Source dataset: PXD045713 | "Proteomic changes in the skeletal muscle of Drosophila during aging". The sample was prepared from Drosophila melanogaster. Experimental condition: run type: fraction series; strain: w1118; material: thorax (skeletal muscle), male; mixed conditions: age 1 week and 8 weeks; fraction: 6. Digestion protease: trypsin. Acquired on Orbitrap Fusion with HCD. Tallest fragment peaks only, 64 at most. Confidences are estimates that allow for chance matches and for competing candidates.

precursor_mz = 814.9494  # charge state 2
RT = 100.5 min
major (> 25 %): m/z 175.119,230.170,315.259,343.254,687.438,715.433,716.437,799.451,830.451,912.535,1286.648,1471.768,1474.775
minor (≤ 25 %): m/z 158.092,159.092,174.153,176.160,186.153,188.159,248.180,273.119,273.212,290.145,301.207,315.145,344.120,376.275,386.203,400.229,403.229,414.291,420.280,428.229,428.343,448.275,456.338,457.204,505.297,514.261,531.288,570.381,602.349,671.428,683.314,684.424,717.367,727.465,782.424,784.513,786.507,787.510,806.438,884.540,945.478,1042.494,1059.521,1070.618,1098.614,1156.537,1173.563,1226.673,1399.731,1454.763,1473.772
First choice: [TMT6plex]-LLNNDLWQLDR
Estimated confidence: 0.99
Mass error: -2.6 ppm
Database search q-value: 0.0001
Peak identities:
mz,ion
158.092,y1-17
159.092,imm W
175.119,y1
230.170,cleaved tag
273.119,y2-17
290.145,y2
315.145,int WQ
315.259,a1
343.254,b1
344.120,int NND
386.203,y3-17
403.229,y3
428.229,int LWQ
428.343,a2
456.338,b2
457.204,int LNND
514.261,y4-17
531.288,y4
570.381,b3
684.424,b4
717.367,y5
782.424,b5-17
799.451,b5
806.438,parent-17^2
830.451,y6
884.540,a6
912.535,b6
945.478,y7
1042.494,y8-17
1059.521,y8
1070.618,a7
1098.614,b7
1156.537,y9-17
1173.563,y9
1226.673,b8
1286.648,y10